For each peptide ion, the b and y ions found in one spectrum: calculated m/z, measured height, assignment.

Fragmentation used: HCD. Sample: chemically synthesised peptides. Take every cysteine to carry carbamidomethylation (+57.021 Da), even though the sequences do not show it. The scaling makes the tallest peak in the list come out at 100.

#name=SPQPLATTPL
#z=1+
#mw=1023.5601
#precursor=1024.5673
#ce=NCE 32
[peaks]
185.092  14.1 (b2)
229.155  45.7 (y2)
313.151  45.3 (b3)
330.202  16.2 (y3)
410.203  24.7 (b4)
502.287  2.1 (y5)
523.287  64.4 (b5)
594.325  100.0 (b6)
695.372  28.3 (b7)
712.424  46.5 (y7)
796.420  32.7 (b8)
840.483  3.1 (y8)
937.535  1.6 (y9)

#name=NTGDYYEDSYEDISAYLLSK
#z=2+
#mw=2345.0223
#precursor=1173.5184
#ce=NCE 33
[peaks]
147.113  13.1 (y1)
216.098  71.2 (b2)
234.145  67.5 (y2)
273.119  6.5 (b3)
347.229  60.8 (y3)
388.146  75.4 (b4)
460.313  67.0 (y4)
551.210  31.1 (b5)
623.376  60.2 (y5)
694.413  38.6 (y6)
714.273  14.7 (b6)
781.445  100.0 (y7)
843.316  7.5 (b7)
894.529  35.9 (y8)
958.342  5.4 (b8)
1009.556  39.6 (y9)
1045.375  6.2 (b9)
1138.599  45.8 (y10)
1301.662  31.2 (y11)
1337.480  2.1 (b11)
1388.694  37.6 (y12)
1452.507  4.4 (b12)
1503.721  38.6 (y13)
1632.764  24.0 (y14)
1795.827  8.9 (y15)

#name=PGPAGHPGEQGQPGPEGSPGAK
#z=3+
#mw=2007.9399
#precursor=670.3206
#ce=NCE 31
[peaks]
147.113  10.9 (y1)
155.081  11.6 (b2)
371.690  16.4 (y8++)
372.224  12.6 (y4)
448.727  99.9 (y10++)
464.717  8.8 (b10++)
493.228  9.4 (b11++)
516.278  11.3 (y6)
517.252  27.3 (b6)
557.257  42.2 (b12++)
634.294  11.0 (b14++)
669.818  100.0 (y14++)
742.373  28.1 (y8)
746.855  17.9 (y16++)
799.394  25.6 (y9)
896.447  90.4 (y10)
928.427  13.1 (b10)
956.451  18.1 (y21++)
985.449  10.1 (b11)
1113.507  40.1 (b12)